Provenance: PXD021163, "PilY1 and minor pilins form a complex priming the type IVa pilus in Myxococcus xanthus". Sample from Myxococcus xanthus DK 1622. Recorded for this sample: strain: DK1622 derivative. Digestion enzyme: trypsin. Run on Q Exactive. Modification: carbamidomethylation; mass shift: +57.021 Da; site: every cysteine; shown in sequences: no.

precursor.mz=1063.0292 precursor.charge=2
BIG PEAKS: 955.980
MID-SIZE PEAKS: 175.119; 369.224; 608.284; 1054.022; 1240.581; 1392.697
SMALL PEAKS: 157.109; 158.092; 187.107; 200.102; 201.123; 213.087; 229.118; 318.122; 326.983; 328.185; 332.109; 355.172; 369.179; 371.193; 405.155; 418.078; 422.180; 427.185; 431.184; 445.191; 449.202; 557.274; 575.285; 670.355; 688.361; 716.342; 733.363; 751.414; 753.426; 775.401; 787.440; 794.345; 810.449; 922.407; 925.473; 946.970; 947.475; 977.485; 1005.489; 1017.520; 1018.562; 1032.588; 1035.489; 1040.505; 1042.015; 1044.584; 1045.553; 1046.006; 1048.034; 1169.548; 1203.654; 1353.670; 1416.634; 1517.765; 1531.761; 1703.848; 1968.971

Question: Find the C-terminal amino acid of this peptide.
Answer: R, arginine.

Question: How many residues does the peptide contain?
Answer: It has 18 residues.

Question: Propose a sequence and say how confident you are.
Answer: VDFSQRPFLIQGESVSCR, 99%

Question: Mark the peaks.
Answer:
157.109,y1-H2O
158.092,y1-NH3
175.119,y1
187.107,a2
318.122,y2-NH3
405.155,y3-NH3
422.180,y3
449.202,b4
608.284,y5
716.342,b6-NH3
733.363,b6
794.345,y7
922.407,y8
946.970,y16-H2O^2
947.475,y16-NH3^2
955.980,y16^2
977.485,b8
1035.489,y9
1054.022,precursor-H2O^2
1203.654,b10
1392.697,y12
1517.765,b13
1531.761,y13-NH3
Further peaks fit a co-eluting peptide: VEVSEDLLAEDDGPSTVPPR/2 at m/z 1063.02, with b2 229.118, b3 328.185, y3 369.224, y7 753.426, y8 810.449, y9 925.473, y10 1040.505, y11 1169.548, y12 1240.581, y13 1353.670